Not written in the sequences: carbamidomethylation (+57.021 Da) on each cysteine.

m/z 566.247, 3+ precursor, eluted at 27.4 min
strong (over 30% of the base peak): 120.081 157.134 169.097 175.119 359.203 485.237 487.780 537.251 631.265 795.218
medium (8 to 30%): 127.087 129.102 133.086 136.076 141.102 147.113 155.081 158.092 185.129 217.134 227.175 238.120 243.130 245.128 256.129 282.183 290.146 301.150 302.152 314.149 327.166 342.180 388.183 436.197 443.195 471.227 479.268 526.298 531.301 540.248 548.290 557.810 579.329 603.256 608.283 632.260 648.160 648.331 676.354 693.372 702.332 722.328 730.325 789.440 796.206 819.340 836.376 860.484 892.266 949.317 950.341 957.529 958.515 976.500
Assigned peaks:
175.119	y1 +R
436.197	y3 +CT
537.251	y4 +T
608.283	y5 +A
722.328	y6 +N
836.376	y7 +N
471.227	b4
631.265	b5 +C
730.325	b6 +V
158.092	y1-NH3
819.340	y7-NH3
342.180	b3-H2O
702.332	a6
Candidates:
  M[Oxidation]IVE[Dehydrated]CVMNNATCTR (0.70)
  MIVE[Dehydrated]CVM[Oxidation]NNATCTR (0.05)
Precursor neutral mass: 1695.719 Da

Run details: The biological source of the sample is Mus musculus. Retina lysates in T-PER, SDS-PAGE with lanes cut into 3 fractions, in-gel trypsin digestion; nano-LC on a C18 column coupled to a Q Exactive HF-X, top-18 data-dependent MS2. The sample: strain: C57BL/6J; material: retina; extract: global proteome (no glycan enrichment). Protein cleavage by trypsin. The data were collected using HCD fragmentation.